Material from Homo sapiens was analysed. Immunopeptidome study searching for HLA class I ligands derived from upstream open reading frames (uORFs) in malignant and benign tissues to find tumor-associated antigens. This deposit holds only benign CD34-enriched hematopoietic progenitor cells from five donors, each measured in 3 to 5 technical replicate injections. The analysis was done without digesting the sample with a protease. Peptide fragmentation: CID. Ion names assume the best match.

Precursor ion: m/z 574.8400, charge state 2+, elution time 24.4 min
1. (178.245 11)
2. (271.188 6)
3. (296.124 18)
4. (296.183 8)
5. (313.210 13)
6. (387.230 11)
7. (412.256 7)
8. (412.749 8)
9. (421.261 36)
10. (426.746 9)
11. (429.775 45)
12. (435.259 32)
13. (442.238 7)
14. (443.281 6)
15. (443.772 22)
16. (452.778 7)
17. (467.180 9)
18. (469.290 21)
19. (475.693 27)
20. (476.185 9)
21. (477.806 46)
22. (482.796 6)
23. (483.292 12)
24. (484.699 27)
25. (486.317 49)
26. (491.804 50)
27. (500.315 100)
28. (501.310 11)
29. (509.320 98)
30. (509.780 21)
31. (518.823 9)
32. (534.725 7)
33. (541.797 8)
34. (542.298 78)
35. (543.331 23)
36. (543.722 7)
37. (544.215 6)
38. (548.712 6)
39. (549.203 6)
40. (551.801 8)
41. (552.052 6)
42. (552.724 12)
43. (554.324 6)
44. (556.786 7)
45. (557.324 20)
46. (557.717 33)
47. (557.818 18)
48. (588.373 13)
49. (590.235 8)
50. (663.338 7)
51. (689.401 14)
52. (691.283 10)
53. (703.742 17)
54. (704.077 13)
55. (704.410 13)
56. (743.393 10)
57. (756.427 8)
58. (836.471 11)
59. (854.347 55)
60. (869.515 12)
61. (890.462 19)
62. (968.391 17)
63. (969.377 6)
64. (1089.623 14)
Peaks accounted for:
* 296.183 = b2-NH3
* 313.210 = b2
* 387.230 = b6^2+
* 412.256 = int(GQIL)
* 435.259 = b7-NH3^2+
* 443.772 = b7^2+
* 491.804 = b8-NH3^2+
* 500.315 = b8^2+
* 588.373 = b4
* 689.401 = y6
* 756.427 = b6-NH3
* 836.471 = y7
* 869.515 = b7-NH3
Candidates, best first:
1) RRFKGQILM: 0.99
Modifications: none
Molecular formula: C51H89N17O11S
Intensity explained: 24%
Cleavages seen: 6 of 8
From protein: Large ribosomal subunit protein eL32 (RPL32, P62910)
Position in protein: 47-55
Stretches of unproven order: G5-Q6
Apparently also in the isolation window: GRNDM[Oxidation]TYNY, 2+, precursor 575.24. Ions: y2 296.124, b5 590.235, b6 691.283, b7 854.347, b8 968.391